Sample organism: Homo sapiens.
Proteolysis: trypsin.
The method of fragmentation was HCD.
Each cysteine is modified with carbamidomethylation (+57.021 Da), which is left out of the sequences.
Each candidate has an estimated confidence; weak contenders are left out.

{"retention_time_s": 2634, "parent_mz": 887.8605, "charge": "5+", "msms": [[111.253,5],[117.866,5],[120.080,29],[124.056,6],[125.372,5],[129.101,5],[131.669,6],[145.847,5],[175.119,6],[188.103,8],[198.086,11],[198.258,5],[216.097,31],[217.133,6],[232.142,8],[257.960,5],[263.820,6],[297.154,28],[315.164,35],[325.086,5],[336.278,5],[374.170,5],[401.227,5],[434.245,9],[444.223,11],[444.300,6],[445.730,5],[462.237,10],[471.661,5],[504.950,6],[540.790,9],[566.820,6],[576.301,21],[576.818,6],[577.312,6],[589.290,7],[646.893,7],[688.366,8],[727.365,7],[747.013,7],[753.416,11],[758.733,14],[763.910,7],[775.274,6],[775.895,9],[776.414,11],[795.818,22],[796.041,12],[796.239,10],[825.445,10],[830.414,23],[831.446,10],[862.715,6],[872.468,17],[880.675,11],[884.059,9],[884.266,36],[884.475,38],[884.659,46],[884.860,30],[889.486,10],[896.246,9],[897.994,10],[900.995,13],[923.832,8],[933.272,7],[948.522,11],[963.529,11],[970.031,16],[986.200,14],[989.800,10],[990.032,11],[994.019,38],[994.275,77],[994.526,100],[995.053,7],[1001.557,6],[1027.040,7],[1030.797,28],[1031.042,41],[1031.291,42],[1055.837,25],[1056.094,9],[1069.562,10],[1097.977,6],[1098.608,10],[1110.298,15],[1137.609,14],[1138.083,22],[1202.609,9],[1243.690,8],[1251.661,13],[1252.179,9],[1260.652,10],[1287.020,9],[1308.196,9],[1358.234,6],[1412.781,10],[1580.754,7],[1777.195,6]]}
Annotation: 175.12 -> y1 +R; 589.29 -> y4 +YNH; 830.41 -> y6 +LQ; 540.79 -> y8++ +HL; 576.30 -> y9++ +A; 775.90 -> y13++; 825.45 -> y14++ +V; 889.49 -> y15++ +K; 758.73 -> y19+++; 1308.20 -> y22++ +LVE; 872.47 -> y22+++; 216.10 -> b2 +QS; 315.16 -> b3 +V; 462.24 -> b4 +F; 753.42 -> b20+++; 198.09 -> b2-H2O; 297.15 -> b3-H2O; 444.22 -> b4-H2O; 188.10 -> a2; 434.25 -> a4; 884.06 -> precursor-H2O^5; 884.27 -> precursor-NH3^5; 374.17 -> internal PFE; 120.08 -> F immonium; 884.48 -> precursor-NH3^5 M+1
Peptide: QSVFPFESGKPFKIQVLVEPDHFKVAVNDAHLLQYNHR picked at isotope +1
Conf.: 50%
Other possibilities: QSVFPFESGKPFKIQ(deam)VLVEPDHFKVAVNDAHLLQYNHR (35%); QSVFPFESGKPFKIQVLVEPDHFKVAVN(deam)DAHLLQYNHR (5%)